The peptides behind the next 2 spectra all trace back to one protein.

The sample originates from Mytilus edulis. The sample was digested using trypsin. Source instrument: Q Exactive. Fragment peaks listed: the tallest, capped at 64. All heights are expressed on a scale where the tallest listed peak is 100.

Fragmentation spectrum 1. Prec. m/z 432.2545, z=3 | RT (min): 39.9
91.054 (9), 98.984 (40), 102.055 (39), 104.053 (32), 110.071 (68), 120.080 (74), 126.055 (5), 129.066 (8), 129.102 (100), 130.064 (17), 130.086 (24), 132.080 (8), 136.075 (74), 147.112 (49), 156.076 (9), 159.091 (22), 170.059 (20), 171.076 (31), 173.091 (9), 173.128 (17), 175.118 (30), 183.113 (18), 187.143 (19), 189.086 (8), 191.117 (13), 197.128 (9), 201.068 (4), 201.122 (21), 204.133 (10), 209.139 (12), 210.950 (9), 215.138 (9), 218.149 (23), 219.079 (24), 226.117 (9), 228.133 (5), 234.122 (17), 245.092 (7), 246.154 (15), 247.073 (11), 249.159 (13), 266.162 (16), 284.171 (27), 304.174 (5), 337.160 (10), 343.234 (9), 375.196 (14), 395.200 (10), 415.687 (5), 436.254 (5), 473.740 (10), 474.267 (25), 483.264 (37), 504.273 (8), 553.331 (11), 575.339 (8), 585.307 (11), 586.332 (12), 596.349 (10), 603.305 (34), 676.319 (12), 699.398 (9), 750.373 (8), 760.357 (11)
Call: KTILNEIAQHK (prob. 99%)
Identified fragments: 147.112 is y1; 284.171 is y2; 483.264 is y4; 596.349 is y5; 343.234 is b3; 699.398 is b6; 129.102 is y1-H2O; 130.086 is y1-NH3; 266.162 is y2-H2O; 395.200 is y3-NH3; 553.331 is b5-NH3; 337.160 is int(AQH); 102.055 is immonium E; 110.071 is immonium H

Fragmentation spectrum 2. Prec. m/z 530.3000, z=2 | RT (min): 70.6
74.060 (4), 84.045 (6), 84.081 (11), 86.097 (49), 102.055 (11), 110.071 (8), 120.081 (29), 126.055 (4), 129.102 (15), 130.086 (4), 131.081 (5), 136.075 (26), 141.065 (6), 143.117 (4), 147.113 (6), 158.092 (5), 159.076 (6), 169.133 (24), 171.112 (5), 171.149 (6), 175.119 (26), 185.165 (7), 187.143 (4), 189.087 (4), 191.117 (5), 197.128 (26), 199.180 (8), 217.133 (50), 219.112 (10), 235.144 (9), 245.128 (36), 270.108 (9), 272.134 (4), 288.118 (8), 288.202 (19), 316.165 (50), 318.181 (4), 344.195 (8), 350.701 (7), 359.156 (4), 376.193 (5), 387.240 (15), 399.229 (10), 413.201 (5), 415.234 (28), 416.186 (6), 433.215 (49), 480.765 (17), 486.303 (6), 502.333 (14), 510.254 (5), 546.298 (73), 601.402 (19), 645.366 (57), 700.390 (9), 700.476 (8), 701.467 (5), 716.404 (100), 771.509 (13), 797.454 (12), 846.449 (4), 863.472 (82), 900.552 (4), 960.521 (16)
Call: VPFAVIGSNR (prob. 99%)
Identified fragments: 175.119 is y1; 376.193 is y3; 433.215 is y4; 546.298 is y5; 645.366 is y6; 716.404 is y7; 863.472 is y8; 960.521 is y9; 480.765 is y9++; 197.128 is b2; 344.195 is b3; 415.234 is b4; 158.092 is y1-NH3; 272.134 is y2-NH3; 416.186 is y4-NH3; 846.449 is y8-NH3; 169.133 is a2; 387.240 is a4; 143.117 is int(AV-CO); 171.112 is int(AV); 191.117 is int(FA-CO); 217.133 is int(PF-CO); 219.112 is int(FA); 245.128 is int(PF); 316.165 is int(PFA); 318.181 is int(FAV); 86.097 is immonium L/I; 120.081 is immonium F

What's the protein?
SEPT7 (MEDL_45425, A0A8S3TVI5).

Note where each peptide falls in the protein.
KTILNEIAQHK (400-410), VPFAVIGSNR (435-444).

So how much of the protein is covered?
Residues covered: 21; residues in the protein: 625; coverage: 3%.